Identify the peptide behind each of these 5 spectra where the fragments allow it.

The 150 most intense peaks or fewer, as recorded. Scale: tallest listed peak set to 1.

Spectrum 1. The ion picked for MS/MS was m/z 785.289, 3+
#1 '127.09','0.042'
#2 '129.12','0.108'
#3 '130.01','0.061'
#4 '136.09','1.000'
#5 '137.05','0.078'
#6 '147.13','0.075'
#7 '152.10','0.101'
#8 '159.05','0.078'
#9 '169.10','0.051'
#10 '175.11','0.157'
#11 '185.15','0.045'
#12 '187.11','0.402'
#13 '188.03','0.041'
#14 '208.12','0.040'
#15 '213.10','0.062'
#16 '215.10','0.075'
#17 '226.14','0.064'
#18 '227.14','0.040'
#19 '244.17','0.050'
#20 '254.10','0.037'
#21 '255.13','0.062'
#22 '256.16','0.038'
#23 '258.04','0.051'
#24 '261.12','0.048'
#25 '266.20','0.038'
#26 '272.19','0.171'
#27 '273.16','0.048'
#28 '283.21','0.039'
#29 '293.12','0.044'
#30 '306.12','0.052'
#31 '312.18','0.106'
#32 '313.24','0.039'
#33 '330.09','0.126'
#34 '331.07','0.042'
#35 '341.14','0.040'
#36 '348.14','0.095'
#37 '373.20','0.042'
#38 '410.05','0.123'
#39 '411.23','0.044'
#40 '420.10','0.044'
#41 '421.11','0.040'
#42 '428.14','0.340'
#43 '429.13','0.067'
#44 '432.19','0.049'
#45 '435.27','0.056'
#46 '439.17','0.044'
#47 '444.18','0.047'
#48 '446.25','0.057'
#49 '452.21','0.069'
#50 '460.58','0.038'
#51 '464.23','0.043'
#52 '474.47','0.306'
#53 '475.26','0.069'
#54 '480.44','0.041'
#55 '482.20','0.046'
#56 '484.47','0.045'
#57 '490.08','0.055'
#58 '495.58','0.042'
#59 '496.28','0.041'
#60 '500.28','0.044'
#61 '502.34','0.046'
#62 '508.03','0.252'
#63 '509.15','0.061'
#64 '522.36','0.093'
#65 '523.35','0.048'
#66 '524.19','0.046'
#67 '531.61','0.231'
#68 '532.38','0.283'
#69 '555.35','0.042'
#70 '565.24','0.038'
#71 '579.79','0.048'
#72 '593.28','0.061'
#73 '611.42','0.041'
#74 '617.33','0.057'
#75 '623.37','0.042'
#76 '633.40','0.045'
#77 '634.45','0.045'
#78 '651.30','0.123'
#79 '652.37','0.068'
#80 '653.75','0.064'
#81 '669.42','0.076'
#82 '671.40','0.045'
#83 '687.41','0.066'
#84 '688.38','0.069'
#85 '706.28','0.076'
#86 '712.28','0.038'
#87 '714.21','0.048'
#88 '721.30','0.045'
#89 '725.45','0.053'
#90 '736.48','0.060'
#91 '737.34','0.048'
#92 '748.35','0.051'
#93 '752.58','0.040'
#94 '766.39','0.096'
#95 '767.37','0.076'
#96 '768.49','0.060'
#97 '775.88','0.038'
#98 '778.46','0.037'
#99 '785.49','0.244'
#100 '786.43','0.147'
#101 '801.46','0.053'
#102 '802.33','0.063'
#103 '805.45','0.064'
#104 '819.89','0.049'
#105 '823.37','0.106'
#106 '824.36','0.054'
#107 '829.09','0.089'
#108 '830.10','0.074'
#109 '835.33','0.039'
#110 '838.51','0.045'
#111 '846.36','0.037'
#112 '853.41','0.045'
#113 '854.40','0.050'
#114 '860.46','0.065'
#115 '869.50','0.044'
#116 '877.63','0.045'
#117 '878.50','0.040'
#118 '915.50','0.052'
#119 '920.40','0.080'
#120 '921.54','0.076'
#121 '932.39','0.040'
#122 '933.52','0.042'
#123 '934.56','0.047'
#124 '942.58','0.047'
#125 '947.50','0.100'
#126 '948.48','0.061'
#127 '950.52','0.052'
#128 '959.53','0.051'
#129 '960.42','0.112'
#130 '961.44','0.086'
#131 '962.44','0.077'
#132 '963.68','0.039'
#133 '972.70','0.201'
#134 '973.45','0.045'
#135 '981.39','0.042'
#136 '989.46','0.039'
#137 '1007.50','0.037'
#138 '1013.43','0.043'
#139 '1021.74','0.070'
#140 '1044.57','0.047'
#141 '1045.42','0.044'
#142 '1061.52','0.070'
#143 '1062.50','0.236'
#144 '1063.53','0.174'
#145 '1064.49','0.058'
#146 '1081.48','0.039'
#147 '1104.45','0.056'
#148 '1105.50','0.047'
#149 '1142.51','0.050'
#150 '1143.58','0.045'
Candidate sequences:
1) DVGTEPRS(+79.97)DDDS(+79.97)PGDESYPR (80%)
2) DVGT(+79.97)EPRSDDDS(+79.97)PGDESYPR (15%)
Localization is not certain.
Neutral mass: 2352.845 Da
Fragment matches for the first candidate: 136.09 Y immonium, 175.11 y1, 187.11 a2, 215.10 b2, 244.17 a3, 272.19 y2, 373.20 b4, 435.27 y3, 522.36 y4, 651.30 y5, 652.37 y5 M+1, 766.39 y6, 823.37 y7, 920.40 y8, 960.42 b17^2+, 989.46 y9-H3PO4, 1104.45 y10-H3PO4, 1105.50 y10-H3PO4 M+1

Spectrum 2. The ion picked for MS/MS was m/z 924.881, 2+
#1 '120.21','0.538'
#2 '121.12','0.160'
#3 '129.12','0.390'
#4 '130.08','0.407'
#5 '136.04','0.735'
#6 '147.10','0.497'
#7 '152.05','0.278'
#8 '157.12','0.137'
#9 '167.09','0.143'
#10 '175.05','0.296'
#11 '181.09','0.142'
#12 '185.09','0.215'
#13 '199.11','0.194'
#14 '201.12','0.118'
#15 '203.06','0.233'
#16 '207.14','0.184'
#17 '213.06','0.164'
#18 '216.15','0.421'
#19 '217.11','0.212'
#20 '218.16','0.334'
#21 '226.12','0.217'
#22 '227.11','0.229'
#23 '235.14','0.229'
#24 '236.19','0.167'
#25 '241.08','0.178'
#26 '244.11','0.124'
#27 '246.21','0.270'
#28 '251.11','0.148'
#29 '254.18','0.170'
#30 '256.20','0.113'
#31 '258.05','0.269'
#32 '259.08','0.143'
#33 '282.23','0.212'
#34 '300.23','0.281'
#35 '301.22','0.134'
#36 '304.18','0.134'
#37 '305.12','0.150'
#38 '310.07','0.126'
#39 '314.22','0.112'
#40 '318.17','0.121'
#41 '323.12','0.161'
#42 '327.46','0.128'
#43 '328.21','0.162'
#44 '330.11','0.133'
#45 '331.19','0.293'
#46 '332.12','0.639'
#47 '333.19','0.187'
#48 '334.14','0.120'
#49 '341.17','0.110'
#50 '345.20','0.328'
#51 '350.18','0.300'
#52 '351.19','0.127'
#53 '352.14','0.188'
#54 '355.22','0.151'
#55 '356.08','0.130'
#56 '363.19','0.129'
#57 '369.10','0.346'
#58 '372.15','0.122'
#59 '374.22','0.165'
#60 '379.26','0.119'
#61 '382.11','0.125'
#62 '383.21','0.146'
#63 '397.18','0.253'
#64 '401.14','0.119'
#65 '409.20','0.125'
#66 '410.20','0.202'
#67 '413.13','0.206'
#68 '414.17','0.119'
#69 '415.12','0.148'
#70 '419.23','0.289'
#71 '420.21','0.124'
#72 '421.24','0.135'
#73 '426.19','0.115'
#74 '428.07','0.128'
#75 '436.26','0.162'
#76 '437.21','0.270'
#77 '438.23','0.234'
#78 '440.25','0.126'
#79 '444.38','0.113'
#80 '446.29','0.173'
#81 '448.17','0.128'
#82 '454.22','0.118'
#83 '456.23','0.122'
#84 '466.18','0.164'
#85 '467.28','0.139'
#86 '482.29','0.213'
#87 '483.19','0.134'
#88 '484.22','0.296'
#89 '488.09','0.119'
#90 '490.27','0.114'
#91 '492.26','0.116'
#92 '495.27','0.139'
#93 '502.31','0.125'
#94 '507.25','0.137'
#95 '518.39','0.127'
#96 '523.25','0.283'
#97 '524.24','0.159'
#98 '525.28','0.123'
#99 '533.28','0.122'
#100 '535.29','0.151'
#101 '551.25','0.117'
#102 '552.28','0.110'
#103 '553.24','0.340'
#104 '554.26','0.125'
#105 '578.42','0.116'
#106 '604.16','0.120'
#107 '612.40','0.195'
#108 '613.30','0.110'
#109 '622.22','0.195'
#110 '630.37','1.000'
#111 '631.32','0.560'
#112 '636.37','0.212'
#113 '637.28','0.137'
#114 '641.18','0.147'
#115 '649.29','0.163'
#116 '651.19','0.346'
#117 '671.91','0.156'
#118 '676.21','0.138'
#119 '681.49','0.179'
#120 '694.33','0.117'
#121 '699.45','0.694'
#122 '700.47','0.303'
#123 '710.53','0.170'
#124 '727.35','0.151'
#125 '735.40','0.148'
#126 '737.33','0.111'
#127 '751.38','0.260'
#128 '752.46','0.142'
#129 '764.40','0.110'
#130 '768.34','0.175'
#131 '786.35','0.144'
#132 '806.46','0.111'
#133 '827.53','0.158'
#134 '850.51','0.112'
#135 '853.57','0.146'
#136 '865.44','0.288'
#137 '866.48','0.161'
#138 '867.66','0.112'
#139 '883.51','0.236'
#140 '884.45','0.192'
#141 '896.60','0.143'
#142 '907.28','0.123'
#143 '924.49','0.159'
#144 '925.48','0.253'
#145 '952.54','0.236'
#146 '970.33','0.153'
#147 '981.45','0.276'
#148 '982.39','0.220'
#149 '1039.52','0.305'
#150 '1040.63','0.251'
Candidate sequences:
1) DSFSQESSPSS(+79.97)PSDLAK (75%)
2) DSFSQESSPS(+79.97)SPSDLAK (15%)
3) DSFSQESSPSSPS(+79.97)DLAK (5%)
Localization is not certain.
Neutral mass: 1847.747 Da
Fragment matches for the first candidate: 120.21 F immonium, 129.12 y1-H2O, 130.08 y1-NH3, 147.10 y1, 175.05 a2, 185.09 b2-H2O, 203.06 b2, 218.16 y2, 314.22 y3-NH3, 331.19 y3, 332.12 b3-H2O, 350.18 b3, 409.20 a4, 437.21 b4, 446.29 y4, 533.28 y5, 630.37 y6, 694.33 b6, 699.45 y7-H3PO4, 700.47 y7-H3PO4 M+1, 883.51 y9-H3PO4, 981.45 y9, 982.39 y9 M+1

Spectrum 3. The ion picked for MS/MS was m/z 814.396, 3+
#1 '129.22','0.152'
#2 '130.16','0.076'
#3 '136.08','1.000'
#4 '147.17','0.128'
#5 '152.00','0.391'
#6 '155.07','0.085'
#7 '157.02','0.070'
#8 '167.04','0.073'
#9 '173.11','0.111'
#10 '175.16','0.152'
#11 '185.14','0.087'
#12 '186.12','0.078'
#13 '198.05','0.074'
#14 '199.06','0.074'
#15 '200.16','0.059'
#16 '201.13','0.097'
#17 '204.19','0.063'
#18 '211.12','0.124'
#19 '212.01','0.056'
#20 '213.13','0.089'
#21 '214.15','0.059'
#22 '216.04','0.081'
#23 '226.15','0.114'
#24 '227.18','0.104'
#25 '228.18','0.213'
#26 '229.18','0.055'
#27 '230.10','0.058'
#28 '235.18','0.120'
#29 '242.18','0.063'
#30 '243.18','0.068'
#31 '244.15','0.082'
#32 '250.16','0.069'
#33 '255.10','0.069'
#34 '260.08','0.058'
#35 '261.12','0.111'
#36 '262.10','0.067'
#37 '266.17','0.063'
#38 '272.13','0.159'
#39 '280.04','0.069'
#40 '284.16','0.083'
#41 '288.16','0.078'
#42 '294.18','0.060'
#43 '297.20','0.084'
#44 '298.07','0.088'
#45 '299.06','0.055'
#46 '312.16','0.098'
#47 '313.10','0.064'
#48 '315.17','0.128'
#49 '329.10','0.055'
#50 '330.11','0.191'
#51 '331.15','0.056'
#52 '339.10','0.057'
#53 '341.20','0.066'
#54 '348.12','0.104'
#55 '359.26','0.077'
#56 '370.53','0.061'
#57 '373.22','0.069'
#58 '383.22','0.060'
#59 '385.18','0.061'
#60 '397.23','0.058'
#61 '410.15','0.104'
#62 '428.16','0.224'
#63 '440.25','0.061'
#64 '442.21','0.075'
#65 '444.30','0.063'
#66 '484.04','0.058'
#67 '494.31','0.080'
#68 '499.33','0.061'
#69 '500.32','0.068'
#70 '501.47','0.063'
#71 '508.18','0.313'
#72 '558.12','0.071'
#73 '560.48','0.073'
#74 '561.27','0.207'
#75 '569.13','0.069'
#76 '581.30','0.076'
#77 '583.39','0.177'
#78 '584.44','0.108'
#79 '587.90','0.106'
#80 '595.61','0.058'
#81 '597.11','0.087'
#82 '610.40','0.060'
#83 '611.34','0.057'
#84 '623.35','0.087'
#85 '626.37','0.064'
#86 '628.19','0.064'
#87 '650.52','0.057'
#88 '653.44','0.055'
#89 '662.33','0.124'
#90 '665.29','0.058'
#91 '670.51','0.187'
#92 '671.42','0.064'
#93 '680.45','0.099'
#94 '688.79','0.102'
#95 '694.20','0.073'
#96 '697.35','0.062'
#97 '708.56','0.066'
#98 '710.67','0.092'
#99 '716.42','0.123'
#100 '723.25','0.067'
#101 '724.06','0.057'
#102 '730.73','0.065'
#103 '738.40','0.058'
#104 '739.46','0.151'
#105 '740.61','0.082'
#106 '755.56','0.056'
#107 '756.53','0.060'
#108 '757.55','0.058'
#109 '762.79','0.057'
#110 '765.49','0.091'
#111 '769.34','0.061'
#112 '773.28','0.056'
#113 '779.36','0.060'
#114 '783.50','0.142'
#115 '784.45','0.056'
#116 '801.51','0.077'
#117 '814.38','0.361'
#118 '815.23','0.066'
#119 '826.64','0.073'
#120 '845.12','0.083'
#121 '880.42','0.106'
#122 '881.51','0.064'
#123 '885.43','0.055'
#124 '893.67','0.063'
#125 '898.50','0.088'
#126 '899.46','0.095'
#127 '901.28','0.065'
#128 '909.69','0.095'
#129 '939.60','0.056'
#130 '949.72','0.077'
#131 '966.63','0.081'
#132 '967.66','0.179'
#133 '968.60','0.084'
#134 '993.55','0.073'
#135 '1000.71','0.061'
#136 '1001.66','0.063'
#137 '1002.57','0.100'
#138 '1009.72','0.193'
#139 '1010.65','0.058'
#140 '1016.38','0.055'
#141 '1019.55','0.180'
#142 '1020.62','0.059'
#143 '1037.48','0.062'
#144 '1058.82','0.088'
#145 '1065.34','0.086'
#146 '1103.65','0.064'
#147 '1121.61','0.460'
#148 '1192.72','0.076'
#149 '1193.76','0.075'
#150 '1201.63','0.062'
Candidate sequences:
1) VQSLEGEKLS(+79.97)PKS(+79.97)DISPLTPR (98%)
Elemental formula: C99H171N27O40P2 | Neutral mass: 2440.166 Da
Fragment matches: 175.16 y1, 211.12 b2-NH3, 228.18 b2, 272.13 y2, 297.20 b3-H2O, 315.17 b3, 373.22 y3, 583.39 y5, 597.11 y11-H3PO4^2+ or y10^2+, 670.51 y6, 671.42 y6 M+1, 688.79 b12^2+, 765.49 y7-H2O, 783.50 y7, 784.45 y7 M+1, 898.50 y8, 966.63 b9-H2O, 1192.72 y11-H3PO4

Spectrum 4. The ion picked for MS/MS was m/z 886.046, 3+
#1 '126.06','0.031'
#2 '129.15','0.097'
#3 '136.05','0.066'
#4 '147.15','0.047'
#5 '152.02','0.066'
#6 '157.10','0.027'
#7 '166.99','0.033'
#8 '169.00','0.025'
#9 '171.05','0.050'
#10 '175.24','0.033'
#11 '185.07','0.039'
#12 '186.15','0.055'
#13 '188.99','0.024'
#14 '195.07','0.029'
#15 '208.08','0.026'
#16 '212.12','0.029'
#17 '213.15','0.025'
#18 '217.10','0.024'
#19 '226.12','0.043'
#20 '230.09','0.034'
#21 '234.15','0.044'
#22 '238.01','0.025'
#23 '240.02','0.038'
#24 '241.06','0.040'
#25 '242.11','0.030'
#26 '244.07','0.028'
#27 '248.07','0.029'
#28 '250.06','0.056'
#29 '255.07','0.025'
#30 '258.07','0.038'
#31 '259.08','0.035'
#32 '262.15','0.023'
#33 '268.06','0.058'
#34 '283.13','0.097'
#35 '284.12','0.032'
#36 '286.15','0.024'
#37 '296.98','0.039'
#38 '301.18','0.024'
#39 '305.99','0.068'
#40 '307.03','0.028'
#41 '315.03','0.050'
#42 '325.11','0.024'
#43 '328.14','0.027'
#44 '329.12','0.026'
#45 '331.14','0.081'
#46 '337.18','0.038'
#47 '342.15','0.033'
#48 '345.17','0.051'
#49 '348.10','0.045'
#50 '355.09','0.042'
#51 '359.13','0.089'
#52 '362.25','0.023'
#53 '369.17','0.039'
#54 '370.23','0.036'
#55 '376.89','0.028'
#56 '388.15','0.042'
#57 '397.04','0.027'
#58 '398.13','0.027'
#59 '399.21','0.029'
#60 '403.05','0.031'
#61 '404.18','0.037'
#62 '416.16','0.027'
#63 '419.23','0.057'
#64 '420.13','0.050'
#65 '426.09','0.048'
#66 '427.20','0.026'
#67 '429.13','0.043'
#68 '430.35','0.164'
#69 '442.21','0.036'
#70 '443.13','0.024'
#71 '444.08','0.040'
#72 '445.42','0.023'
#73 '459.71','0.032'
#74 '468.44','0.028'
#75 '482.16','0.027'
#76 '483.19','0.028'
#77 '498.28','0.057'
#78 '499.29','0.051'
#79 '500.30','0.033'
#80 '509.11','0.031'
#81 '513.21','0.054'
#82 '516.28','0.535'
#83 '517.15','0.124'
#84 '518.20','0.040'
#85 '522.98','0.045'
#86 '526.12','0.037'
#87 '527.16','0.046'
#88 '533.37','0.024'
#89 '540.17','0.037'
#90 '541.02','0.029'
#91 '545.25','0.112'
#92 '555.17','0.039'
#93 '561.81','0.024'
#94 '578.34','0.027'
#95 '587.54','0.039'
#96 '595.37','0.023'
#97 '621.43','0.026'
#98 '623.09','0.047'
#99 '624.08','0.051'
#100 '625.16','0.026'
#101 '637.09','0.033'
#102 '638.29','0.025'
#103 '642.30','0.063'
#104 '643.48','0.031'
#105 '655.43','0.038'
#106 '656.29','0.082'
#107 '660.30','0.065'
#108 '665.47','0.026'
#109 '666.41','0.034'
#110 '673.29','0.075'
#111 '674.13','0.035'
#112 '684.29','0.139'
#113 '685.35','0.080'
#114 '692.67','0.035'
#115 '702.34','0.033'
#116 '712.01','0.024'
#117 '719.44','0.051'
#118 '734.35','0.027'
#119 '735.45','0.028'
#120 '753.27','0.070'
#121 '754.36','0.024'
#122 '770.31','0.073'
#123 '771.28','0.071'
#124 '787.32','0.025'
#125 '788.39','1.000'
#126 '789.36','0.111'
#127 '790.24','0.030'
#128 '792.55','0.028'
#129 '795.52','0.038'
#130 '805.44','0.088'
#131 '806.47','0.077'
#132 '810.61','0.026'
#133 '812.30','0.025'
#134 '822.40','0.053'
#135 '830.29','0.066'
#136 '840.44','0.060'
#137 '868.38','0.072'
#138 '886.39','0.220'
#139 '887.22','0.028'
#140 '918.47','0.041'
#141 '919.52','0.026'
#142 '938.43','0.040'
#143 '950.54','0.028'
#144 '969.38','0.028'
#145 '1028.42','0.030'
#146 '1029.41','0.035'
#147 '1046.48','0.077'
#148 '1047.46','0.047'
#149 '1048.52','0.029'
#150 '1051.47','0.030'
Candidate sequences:
1) TDGKEEEEQPSTSATQSS(+79.97)PAPGQSK (85%)
2) TDGKEEEEQPSTSATQS(+79.97)SPAPGQSK (10%)
Localization is not certain.
Elemental formula: C103H167N30O50P | Neutral mass: 2655.116 Da
Fragment matches for the first candidate: 129.15 y1-H2O, 147.15 y1, 234.15 y2, 331.14 b6^2+, 362.25 y3, 419.23 y4, 516.28 y5, 517.15 y5 M+1, 660.30 b6, 684.29 y7, 685.35 y7 M+1, 840.44 y9-H3PO4, 918.47 b8, 919.52 b8 M+1, 1046.48 b9, 1047.46 b9 M+1

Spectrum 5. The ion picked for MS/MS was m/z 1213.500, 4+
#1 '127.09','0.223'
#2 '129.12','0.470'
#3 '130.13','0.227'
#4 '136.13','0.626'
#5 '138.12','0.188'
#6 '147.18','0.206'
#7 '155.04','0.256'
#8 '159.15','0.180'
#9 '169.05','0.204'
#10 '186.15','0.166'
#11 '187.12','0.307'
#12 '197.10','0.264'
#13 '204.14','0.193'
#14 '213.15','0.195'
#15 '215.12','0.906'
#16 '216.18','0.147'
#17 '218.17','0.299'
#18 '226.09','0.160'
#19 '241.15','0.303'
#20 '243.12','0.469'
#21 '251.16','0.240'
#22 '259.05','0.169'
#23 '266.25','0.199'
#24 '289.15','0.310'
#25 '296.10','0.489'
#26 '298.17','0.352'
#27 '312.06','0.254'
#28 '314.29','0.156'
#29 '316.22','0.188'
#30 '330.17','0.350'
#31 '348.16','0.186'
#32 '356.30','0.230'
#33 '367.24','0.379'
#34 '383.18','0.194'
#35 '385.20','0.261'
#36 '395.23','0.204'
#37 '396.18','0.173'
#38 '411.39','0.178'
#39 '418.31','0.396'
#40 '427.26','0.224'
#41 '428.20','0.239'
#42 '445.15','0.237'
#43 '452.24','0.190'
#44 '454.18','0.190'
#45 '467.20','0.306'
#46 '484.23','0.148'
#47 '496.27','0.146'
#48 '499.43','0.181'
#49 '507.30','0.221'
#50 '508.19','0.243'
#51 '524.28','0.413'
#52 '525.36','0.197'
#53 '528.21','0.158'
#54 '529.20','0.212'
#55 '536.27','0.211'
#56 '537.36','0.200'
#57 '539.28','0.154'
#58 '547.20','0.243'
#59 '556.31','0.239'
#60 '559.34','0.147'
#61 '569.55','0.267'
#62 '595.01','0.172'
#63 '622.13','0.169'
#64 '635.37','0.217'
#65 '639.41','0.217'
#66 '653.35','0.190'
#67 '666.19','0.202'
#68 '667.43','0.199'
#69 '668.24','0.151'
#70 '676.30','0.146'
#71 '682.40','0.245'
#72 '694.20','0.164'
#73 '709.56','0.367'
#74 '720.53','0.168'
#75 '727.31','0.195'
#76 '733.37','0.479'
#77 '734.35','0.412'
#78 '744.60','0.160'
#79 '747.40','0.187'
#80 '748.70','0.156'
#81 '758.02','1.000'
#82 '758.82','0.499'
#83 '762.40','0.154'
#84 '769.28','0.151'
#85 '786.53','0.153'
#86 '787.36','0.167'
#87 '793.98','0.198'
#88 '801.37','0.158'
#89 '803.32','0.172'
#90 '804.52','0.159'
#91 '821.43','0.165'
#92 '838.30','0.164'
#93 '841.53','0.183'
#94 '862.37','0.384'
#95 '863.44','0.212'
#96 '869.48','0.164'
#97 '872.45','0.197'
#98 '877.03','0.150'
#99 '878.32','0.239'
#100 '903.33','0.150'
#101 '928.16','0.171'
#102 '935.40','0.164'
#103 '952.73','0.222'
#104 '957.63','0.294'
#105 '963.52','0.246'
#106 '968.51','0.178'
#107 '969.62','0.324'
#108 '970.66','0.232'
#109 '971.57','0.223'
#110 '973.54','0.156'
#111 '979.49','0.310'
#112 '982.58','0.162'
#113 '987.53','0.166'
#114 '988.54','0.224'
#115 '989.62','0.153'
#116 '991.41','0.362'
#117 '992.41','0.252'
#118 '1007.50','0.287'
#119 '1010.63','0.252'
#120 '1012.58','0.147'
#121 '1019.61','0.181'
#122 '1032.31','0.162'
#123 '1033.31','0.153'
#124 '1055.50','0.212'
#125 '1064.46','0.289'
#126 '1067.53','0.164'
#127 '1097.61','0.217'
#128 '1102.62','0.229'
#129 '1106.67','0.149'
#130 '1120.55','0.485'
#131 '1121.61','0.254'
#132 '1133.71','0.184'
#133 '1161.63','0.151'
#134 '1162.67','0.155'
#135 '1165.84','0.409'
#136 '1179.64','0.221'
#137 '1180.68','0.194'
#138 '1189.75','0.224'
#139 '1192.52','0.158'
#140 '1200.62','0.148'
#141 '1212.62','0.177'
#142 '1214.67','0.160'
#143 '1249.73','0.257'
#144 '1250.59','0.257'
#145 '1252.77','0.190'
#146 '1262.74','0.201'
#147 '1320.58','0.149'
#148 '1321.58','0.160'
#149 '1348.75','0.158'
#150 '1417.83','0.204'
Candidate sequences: unknown
Neutral mass: 4849.971 Da

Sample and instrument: Sampled organism(s): Mus musculus. Instrument | Orbitrap Fusion Lumos. Expect fragment mass errors of up to 0.5 m/z.